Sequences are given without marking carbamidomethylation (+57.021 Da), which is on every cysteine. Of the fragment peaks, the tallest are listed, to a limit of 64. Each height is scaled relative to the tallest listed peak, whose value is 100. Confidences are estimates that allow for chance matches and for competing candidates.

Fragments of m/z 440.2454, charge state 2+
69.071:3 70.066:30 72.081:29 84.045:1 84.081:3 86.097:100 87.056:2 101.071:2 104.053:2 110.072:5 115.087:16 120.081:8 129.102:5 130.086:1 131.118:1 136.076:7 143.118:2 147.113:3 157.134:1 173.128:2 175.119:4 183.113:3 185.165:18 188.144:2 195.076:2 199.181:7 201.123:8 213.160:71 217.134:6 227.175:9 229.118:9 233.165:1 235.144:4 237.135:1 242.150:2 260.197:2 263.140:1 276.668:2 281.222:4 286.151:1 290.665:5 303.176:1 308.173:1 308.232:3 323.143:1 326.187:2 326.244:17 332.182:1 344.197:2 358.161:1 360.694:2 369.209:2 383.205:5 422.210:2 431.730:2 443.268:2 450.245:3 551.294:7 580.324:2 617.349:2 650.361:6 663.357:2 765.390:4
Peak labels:
m/z 147.113: y1
m/z 260.197: y2
m/z 617.349: y5
m/z 263.140: b2
m/z 129.102: y1-H2O
m/z 130.086: y1-NH3
m/z 235.144: a2
m/z 431.730: prec-NH3^2
m/z 358.161: internal-IED
m/z 72.081: imm(V)
m/z 84.045: imm(E-H2O)
m/z 84.081: imm(K-NH3)
m/z 86.097: imm(L/I)
m/z 136.076: imm(Y)
What it could be:
#1 VYIEDLK, 80%
#2 other, 20%
Neutral mass: 878.476 Da

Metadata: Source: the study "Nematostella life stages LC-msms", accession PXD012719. The sample is from Nematostella vectensis. The sample was digested using trypsin. Data were collected with HCD fragmentation on Q Exactive.